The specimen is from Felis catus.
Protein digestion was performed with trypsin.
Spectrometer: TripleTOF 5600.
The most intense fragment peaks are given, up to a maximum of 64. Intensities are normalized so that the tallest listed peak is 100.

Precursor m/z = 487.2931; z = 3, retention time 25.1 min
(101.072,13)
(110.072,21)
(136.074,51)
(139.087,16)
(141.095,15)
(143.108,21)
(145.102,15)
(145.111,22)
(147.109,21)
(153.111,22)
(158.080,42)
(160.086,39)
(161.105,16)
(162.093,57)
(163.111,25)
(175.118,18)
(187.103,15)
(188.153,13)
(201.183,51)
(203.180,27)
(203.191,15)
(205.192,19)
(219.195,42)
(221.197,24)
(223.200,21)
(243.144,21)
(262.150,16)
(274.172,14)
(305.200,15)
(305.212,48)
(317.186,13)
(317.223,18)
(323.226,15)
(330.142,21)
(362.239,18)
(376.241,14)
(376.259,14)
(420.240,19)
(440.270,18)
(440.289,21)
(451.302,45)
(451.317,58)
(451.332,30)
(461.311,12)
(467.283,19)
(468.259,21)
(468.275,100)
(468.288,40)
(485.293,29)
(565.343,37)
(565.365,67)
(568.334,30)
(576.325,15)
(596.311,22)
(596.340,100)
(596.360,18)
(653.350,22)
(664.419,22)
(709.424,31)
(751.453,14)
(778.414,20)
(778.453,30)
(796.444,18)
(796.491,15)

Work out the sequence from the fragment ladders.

Precursor m/z 487.2931, charge 3+, neutral mass 1458.857 Da.

y series, read from the C-terminus, beginning at water plus a proton (19.018):
y1 451.317: +432.299 = K(+304.21)
y2 565.365: +114.048 = N
y3 664.419: +99.054 = V
y4 751.453: +87.034 = S
What is left from the last y ion to MH+: 708.41 = a gap that this step does not resolve

From the N-terminus, the b series, with one proton (1.007) as its origin:
b1 468.275: +467.268 = Y with the terminal +304.21
b2 596.340: +128.065 = Q
b3 709.424: +113.084 = L/I
b4 796.444: +87.020 = S
Last b -> MH+ - H2O (whole peptide): 645.41 = a gap that this step does not resolve

Calculated mass 1458.866 Da; matched peptide (itraq8)-YQLSVNK(itraq8). Caveat: nothing in these steps tells L from I.

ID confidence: confident
Peaks accounted for: immonium Q (101.07), immonium Y (136.07), tag ion (305.21), y4++ (376.24), a1 (440.29), y1 (451.32), b1 (468.28), y2 (565.37), a2 (568.33), b2 (596.34), y3 (664.42), b3 (709.42), y4 (751.45), b4-H2O (778.45), b4 (796.44)